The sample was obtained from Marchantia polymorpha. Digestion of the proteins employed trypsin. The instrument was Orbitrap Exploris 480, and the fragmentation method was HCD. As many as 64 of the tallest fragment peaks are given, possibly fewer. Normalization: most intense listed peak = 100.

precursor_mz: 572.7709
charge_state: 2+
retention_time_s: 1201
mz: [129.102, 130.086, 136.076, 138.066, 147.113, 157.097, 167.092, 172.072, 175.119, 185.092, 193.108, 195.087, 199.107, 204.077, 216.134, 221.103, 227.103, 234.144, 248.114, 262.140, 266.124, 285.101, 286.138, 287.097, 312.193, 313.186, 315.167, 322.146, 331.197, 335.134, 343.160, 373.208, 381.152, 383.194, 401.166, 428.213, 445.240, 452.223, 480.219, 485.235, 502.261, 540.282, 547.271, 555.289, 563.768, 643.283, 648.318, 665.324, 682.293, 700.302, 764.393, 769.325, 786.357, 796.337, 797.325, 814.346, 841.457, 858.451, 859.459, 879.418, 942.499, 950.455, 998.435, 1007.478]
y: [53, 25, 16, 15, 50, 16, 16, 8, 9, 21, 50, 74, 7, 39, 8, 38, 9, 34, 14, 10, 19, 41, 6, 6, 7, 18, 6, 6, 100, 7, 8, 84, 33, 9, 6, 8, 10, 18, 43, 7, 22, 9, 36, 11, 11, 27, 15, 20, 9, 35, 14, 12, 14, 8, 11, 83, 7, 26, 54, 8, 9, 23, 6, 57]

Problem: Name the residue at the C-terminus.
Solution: K (lysine).

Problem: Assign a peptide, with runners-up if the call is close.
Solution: {"HGADVYGNPSK": "very strong"}

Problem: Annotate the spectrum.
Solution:
331.197: y3+
814.346: b8+
195.087: b2+
1007.478: y10+
129.102: y1-H2O+
147.113: y1+
480.219: b5+
700.302: b7+
234.144: y2+
381.152: b4+
643.283: b6+
130.086: y1-NH3+
950.455: y9+
502.261: y5+
185.092: int PS
665.324: y6+
266.124: b3+
452.223: a5+
313.186: y3-H2O+
157.097: int PS-CO
167.092: a2+
136.076: imm. Y
786.357: a8+
764.393: y7+
248.114: b3-H2O+
797.325: b8-NH3+
563.768: prec-H2O++
445.240: y4+
682.293: b7-H2O+
172.072: int GN
879.418: y8+
796.337: b8-H2O+
216.134: y2-H2O+
428.213: y4-NH3+
343.160: int GADV
485.235: y5-NH3+
335.134: int YGN
322.146: b6++
286.138: int ADV
998.435: b10+

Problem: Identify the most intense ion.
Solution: The peak at m/z 331.197 is assigned to y3+, which represents the last 3 residues (PSK), charge 1+.

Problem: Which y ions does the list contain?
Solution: y1, y2, y3, y4, y5, y6, y7, y8, y9 and y10.

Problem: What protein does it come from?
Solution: Vacuolar protein sorting-associated protein 54 C-terminal domain-containing protein (Mp_5g09490, A0AAF6BGL7), residues 10 to 20; it is shared, with other genes numbering 1.